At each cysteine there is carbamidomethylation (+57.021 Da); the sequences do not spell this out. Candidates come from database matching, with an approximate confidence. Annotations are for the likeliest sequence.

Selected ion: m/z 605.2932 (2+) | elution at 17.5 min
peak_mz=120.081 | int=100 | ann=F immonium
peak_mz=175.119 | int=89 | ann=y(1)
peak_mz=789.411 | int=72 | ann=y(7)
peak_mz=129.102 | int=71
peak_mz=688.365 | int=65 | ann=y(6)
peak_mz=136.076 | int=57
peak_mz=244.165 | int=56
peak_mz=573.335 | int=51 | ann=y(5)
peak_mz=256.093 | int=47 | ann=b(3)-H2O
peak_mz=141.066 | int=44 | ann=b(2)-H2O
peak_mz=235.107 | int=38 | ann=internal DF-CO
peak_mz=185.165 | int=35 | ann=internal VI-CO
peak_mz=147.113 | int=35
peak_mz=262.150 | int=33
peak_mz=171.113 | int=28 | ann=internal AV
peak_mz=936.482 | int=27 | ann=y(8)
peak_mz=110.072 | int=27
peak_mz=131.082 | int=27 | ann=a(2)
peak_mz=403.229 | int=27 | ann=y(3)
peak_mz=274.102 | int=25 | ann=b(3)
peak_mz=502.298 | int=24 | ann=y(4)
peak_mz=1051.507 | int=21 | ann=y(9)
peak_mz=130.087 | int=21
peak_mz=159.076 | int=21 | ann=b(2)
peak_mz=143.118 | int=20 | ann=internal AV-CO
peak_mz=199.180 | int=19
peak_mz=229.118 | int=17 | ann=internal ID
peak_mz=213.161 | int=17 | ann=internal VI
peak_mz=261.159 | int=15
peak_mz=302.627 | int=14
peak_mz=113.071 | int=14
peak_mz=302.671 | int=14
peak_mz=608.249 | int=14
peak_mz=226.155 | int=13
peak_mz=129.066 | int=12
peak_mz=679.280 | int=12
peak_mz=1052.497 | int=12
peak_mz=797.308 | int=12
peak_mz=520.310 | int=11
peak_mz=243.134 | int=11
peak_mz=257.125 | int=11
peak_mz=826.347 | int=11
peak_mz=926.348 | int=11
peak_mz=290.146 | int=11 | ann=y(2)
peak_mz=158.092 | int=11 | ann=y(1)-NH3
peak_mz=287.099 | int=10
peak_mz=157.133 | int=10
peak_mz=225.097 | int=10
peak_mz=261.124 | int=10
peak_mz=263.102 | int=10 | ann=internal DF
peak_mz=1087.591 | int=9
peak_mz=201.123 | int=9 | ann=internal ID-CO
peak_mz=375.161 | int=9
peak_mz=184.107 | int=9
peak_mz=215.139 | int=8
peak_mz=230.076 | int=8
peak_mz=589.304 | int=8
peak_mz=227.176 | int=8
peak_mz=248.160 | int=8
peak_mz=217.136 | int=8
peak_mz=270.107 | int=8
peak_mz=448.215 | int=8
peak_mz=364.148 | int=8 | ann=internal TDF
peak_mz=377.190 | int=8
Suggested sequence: GTDFTN(deam)AVIDR (0.99)
Modifications: deamidation on N6 | Elemental formula: C51H80N14O20 | Theoretical neutral mass: 1208.5673 Da | Intensity explained: 57% | Protein match: Thylakoid lumenal 17.4 kDa protein, chloroplastic (LOC100841350, A0A0Q3FCC2) | Protein positions: 154-164 | Protein's organism: Brachypodium distachyon | Residues the ladder does not order: G1-T2

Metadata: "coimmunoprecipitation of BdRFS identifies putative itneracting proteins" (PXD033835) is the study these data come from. The origin of the sample is Brachypodium distachyon. Recorded for this sample: material: leaf; health: healthy; extract: co-immunoprecipitation eluate, in-gel trypsin digest. The digestion used trypsin. Tandem mass spectra were obtained on Q Exactive HF by means of HCD fragmentation.